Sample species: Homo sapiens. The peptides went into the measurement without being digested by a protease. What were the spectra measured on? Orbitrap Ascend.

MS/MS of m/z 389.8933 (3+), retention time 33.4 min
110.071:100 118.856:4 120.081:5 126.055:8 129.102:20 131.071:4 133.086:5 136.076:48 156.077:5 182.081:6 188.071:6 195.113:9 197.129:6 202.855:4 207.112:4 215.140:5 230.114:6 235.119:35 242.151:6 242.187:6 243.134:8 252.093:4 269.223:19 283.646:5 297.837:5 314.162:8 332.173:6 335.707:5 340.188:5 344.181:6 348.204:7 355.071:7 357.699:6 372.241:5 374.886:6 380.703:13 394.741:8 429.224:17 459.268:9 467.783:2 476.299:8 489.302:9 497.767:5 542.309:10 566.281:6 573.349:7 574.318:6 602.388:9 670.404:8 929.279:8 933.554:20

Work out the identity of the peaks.
110.07 (imm(H)), 195.11 (int(PP)), 230.11 (int(TQ)), 235.12 (b2), 242.15 (y2-H2O), 242.19 (int(LK)), 243.13 (y2-NH3), 283.65 (b5^2+), 314.16 (b3-H2O), 332.17 (b3), 340.19 (b6^2+), 344.18 (y3-NH3), 348.20 (int(PHL)), 429.22 (b4), 476.30 (int(PHLK)), 489.30 (y4), 542.31 (int(PPPHL)), 566.28 (b5), 573.35 (int(PPHLK)), 602.39 (y5), 670.40 (int(PPPHLK)), 933.55 (y8)

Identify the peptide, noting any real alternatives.
* HPPPHLKTQL - 99%